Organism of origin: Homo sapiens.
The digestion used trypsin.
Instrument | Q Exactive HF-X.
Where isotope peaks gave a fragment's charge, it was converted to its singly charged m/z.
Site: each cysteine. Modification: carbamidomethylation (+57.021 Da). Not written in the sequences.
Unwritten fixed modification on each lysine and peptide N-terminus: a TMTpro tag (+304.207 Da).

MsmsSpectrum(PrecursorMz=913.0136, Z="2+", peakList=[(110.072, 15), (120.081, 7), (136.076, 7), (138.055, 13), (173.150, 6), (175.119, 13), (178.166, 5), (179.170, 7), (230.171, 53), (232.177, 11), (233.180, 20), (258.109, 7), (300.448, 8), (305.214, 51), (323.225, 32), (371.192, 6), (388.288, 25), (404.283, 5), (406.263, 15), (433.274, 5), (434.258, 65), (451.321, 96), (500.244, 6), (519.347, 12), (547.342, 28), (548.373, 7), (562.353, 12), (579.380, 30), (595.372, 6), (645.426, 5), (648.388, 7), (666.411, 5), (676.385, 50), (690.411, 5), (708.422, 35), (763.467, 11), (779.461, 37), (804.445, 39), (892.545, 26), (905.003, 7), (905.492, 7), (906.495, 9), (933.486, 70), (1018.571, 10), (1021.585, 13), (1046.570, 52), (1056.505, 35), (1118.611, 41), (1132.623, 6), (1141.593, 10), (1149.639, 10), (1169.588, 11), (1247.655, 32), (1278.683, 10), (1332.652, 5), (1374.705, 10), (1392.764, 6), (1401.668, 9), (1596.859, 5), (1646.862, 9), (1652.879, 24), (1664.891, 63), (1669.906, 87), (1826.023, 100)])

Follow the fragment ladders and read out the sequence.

For the precursor at m/z 913.0136 in charge state 2+, the neutral mass is 1824.013 Da.

The y series goes from the C-terminus, and its starting value is water plus a proton (19.018):
y1 451.321: +432.303 = K(+304.21)
y2 579.380: +128.059 = Q
y3 708.422: +129.042 = E
y4 779.461: +71.039 = A
y5 892.545: +113.084 = L/I
y6 1021.585: +129.040 = E
y7 1149.639: +128.054 = Q
y8 1278.683: +129.044 = E
Taking the last y ion from MH+ leaves 546.34 = a gap that may be E + L/I, after taking off the terminal +304.21 (this step gives no order)

The b series is read from the N-terminus and starts from a proton (1.007):
b1 434.258: +433.251 = E with the terminal +304.21
b2 547.342: +113.084 = L/I
b3 676.385: +129.043 = E
b4 804.445: +128.060 = Q
b5 933.486: +129.041 = E
b6 1046.570: +113.084 = L/I
b? 1374.705: +328.135 = an open gap
Gap from the last b ion to MH+ - H2O: 432.30 = K(+304.21)

Result: ELEQELAEQK, 1824.013 Da (calculated). Telling L from I takes more than these masses.

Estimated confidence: 99%
Annotated peaks: 258.11 [internal EQ], 305.21 [intact tag], 371.19 [internal LEQ], 406.26 [a1+], 434.26 [b1+], 451.32 [y1+], 519.35 [a2+], 547.34 [b2+], 562.35 [y2-NH3+], 579.38 [y2+], 648.39 [a3+], 676.39 [b3+], 690.41 [y3-H2O+], 708.42 [y3+], 779.46 [y4+], 804.45 [b4+], 892.55 [y5+], 905.49 [a5+], 933.49 [b5+], 1018.57 [a6+], 1021.59 [y6+], 1046.57 [b6+], 1132.62 [y7-NH3+], 1149.64 [y7+], 1278.68 [y8+], 1374.71 [b9+]